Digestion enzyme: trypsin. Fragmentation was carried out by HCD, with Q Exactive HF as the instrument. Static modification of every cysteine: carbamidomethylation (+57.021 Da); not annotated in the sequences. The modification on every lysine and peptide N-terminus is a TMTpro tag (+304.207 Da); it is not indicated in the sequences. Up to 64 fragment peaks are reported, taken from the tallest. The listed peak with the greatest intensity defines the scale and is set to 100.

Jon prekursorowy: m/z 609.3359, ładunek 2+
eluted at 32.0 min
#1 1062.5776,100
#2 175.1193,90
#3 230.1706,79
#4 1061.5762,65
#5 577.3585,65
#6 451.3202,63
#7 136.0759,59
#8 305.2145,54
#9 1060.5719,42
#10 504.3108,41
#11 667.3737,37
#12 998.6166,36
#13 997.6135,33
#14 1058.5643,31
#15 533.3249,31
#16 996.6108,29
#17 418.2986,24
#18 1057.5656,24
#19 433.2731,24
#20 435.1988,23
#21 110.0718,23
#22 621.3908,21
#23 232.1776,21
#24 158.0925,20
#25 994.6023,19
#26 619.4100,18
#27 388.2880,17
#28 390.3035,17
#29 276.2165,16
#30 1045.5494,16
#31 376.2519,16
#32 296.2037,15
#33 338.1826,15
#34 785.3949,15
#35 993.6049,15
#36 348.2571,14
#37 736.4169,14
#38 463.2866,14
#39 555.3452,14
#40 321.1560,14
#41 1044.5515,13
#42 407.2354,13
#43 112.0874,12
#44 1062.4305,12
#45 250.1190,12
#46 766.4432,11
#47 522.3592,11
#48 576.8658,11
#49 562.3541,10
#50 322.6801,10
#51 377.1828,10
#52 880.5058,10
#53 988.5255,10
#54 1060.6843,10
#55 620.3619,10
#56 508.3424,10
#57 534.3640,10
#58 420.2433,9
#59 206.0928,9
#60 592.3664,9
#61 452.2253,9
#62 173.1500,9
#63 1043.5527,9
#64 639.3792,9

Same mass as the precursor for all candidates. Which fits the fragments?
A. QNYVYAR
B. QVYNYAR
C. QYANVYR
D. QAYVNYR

(D)
b and y ions with a match: 4 for A, 4 for B, 6 for C and 9 for D.

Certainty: almost certain, 99%
Annotation: y1 (175.1193); imm(Y) (136.0759); cleaved tag (305.2145); b2 (504.3108); b3 (667.3737); b1 (433.2731); y3-NH3 (435.1988); y1-NH3 (158.0925); y2 (338.1826); y6 (785.3949); y2-NH3 (321.1560); imm(R-NH3) (112.0874); b4 (766.4432); int(YVN) (377.1828); y3 (452.2253); b6 (1043.5527); a3 (639.3792)